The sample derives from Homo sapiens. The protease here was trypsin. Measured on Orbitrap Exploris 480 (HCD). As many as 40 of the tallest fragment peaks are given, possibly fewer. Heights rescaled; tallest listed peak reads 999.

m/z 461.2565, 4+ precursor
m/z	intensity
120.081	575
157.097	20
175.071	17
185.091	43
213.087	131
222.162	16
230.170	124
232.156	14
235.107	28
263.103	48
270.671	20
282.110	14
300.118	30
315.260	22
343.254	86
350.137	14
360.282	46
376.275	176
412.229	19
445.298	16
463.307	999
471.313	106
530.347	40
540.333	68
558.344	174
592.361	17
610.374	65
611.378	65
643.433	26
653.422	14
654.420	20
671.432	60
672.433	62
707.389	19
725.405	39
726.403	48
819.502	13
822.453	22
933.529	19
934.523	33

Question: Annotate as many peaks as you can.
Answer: 120.081 immonium F | 157.097 internal-SP-CO | 185.091 internal-SP | 213.087 internal-PD | 230.170 intact tag | 232.156 y2^2+ | 235.107 internal-FS | 263.103 internal-FD | 282.110 internal-DSP-H2O | 300.118 internal-DSP | 315.260 a1 | 343.254 b1 | 350.137 internal-FDS | 376.275 y1 | 445.298 y2-H2O | 463.307 y2 | 471.313 b2 | 530.347 a3 | 540.333 b3-H2O | 558.344 b3 | 592.361 y3-H2O | 610.374 y3 | 643.433 a4 | 653.422 b4-H2O | 671.432 b4 | 707.389 y4-H2O | 725.405 y4 | 822.453 y5 | 933.529 b6

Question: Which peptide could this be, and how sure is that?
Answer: [TMT6plex]-LQSLFDSPDFSK[TMT6plex] (high, 99%)

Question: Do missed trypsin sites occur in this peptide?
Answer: None were missed.

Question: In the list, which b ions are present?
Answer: b1, b2, b3, b4 and b6.